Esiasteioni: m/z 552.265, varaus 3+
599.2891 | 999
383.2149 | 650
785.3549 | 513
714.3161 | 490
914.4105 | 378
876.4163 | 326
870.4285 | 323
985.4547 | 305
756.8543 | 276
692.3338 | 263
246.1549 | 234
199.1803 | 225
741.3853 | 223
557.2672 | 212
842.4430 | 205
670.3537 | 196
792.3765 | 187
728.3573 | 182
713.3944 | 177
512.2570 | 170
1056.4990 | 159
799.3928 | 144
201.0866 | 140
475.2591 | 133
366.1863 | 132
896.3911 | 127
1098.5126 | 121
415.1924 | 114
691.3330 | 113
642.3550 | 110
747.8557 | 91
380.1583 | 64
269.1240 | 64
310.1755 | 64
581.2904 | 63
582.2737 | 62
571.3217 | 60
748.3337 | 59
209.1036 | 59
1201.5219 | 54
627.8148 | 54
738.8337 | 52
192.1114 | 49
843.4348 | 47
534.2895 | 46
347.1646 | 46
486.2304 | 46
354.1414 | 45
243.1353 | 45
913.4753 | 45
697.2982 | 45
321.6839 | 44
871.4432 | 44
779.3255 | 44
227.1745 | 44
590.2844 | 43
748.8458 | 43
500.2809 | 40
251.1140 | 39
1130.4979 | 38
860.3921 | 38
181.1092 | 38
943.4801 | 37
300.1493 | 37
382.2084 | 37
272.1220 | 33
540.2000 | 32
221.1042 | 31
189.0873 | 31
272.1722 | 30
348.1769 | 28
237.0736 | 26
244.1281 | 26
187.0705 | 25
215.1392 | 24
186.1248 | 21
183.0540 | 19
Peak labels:
246.1549	y2 +AR
383.2149	y3 +H
192.1114	y3^2
512.2570	y4 +E
599.2891	y5 +S
300.1493	y5^2
714.3161	y6 +D
785.3549	y7 +A
914.4105	y8 +E
1098.5126	y10 +LA
627.8148	y11^2 +R
692.3338	y12^2 +E
756.8543	y13^2 +E
792.3765	y14^2 +A
272.1220	b3 +AAE
557.2672	b5 +ER
670.3537	b6 +L
741.3853	b7 +A
870.4285	b8 +E
1056.4990	b10 +AD
366.1863	y3-NH3
581.2904	y5-H2O
582.2737	y5-NH3
697.2982	y6-NH3
896.3911	y8-H2O
747.8557	y13-H2O^2
748.3337	y13-NH3^2
244.1281	a3
642.3550	a6
713.3944	a7
181.1092	internal-HA-CO
187.0705	internal-AD
201.0866	internal-AE
209.1036	internal-HA
354.1414	internal-SEH
415.1924	internal-EER
486.2304	internal-AEER
Proposed sequence: AAEERLAEADSEHAR
Posterior probability: 99%
Calculated mass: 1653.7707 Da
Backbone bonds with an ion: 13 of 14
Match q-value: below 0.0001
Organism: Leishmania mexicana
Order not fixed by the main ion series: A14-R15

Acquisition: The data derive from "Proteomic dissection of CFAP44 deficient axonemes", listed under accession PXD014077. Origin (species): Leishmania mexicana MHOM/GT/2001/U1103. Proteins were digested with trypsin. Note that the data were acquired on Q Exactive with HCD fragmentation.